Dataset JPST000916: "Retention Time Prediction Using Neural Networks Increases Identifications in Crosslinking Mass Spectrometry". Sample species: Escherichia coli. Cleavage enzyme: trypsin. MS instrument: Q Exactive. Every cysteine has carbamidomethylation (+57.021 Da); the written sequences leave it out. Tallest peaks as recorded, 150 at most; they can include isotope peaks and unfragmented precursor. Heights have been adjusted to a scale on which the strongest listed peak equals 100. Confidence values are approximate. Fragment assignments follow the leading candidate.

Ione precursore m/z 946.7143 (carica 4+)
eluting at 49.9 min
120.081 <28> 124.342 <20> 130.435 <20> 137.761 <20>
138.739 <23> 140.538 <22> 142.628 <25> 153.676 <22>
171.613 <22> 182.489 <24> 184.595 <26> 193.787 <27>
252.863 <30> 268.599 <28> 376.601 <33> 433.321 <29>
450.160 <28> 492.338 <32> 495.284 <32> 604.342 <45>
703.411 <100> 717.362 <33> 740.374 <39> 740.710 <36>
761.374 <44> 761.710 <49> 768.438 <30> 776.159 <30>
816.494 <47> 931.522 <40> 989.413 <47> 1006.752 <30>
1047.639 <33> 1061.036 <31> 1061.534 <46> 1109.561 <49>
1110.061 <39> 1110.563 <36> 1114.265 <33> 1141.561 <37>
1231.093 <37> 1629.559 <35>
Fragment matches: 604.34 [y6+], 703.41 [y7+ +V], 816.49 [y8+ +I], 931.52 [y9+ +D], 717.36 [b6+], 120.08 [immonium F]
ID: HTHLDIATITGGVAYM(ox)NHAEVFSENQDIVVATTGR (60%)
Precursor neutral mass: 3782.828 Da